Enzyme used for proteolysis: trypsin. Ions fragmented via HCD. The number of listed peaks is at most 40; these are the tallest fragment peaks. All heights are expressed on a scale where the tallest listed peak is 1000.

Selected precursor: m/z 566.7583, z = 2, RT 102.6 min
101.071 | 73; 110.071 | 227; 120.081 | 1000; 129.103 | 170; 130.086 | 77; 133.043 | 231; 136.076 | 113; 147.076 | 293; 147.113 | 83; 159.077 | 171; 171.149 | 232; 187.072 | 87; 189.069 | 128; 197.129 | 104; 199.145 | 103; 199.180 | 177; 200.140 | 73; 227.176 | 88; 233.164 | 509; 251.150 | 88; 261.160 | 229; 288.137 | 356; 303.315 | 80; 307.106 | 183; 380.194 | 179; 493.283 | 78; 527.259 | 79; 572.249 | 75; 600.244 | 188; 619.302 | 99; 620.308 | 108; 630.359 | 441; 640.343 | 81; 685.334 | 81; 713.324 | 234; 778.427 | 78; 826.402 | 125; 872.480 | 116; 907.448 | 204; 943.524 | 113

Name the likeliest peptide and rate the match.
- DAFEHLLC[Carbamidomethyl]GA	0.99

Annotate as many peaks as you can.
110.071 immonium H
120.081 immonium F
133.043 immonium C(cam)
147.076 y2
159.077 a2
187.072 b2
307.106 y3
380.194 int. EHL
527.259 int. FEHL
572.249 a5
600.244 b5
685.334 a6
713.324 b6
826.402 b7